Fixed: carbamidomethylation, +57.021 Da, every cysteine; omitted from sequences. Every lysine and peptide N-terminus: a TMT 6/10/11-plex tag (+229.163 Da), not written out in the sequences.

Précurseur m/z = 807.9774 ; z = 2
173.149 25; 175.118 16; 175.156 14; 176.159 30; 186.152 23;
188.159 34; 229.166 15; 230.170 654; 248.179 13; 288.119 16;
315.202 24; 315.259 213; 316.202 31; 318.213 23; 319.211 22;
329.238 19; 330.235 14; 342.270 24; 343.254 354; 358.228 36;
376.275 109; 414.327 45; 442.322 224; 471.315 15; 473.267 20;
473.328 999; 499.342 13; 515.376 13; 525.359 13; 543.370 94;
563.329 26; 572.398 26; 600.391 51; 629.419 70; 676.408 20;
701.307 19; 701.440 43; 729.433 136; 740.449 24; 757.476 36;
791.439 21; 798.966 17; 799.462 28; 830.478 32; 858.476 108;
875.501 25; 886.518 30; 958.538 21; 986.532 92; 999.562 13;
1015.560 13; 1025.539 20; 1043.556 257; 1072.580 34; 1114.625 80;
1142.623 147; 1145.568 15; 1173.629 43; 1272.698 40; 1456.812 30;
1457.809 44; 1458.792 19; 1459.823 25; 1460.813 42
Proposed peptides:
  LSLEGERQPK (55%)
  LSLEGEQRPK (20%)
  LSLGEERQPK (10%)
These differ by one swap of neighbours.
Precursor neutral mass: 1613.940 Da
Labelled peaks, taking the likeliest candidate:
230.17: tag ion
315.26: a1
343.25: b1
376.28: y1
473.33: y2
515.38: a3
525.36: b3-H2O
543.37: b3
701.44: a5
729.43: b5
757.48: y4
798.97: precursor-H2O^2+
799.46: precursor-NH3^2+
830.48: a6
858.48: b6
886.52: y5
1072.58: y7
1142.62: b8
1272.70: y9

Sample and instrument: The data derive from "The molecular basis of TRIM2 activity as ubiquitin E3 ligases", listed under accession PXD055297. Species listed for the study: Homo sapiens and Mus musculus. Conditions of this sample: method: TMT isobaric labelling, high pH reversed-phase fractionation, nanoLC-MS/MS DDA; fraction: fraction 11. The protein sample was treated with trypsin for digestion. The fragmentation method was HCD.